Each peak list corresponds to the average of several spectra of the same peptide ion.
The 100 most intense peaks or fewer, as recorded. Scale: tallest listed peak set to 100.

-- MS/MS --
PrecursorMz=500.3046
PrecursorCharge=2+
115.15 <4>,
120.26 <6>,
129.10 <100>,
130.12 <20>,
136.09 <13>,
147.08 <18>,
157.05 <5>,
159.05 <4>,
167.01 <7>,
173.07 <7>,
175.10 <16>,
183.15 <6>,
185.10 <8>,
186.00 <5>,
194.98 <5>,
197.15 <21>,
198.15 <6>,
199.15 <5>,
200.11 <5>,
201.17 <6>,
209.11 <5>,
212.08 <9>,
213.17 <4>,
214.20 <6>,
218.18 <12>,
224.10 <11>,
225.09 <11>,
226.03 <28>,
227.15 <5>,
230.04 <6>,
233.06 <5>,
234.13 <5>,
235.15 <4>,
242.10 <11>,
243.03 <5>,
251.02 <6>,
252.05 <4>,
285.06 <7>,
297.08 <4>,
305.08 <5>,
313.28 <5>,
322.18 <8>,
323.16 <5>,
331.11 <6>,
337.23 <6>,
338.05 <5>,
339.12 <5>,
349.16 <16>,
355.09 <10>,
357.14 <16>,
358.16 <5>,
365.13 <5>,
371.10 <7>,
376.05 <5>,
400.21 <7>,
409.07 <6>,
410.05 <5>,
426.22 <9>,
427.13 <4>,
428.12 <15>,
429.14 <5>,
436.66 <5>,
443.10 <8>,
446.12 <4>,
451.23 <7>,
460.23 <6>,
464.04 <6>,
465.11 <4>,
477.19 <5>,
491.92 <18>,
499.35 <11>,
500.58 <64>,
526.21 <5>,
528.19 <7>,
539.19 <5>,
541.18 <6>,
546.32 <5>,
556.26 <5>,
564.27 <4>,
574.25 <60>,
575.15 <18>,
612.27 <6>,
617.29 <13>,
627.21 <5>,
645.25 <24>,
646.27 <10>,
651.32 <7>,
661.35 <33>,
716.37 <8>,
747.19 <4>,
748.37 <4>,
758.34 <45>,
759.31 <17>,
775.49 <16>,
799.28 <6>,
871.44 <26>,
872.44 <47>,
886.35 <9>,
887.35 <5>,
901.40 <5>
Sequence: KLLAPQMAK
Confidence: high
Elemental formula: C45H82N12O11S
Theoretical neutral mass: 998.5947 Da
Cleavages seen: 8 of 8
Ions assigned:
129.10  y1-H2O
147.08  y1
214.20  a2
218.18  y2
224.10  b2-H2O
225.09  b2-NH3
242.10  b2
331.11  y3-H2O
337.23  b3-H2O
349.16  y3
355.09  b3
426.22  b4
460.23  y4-NH3
477.19  y4
574.25  y5
575.15  y5 M+1
645.25  y6
646.27  y6 M+1
651.32  b6
758.34  y7
759.31  y7 M+1
871.44  y8

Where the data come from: organism=Zea mays. Acquired with HCD fragmentation. Fragment masses are of low resolution, good to about 0.5 m/z.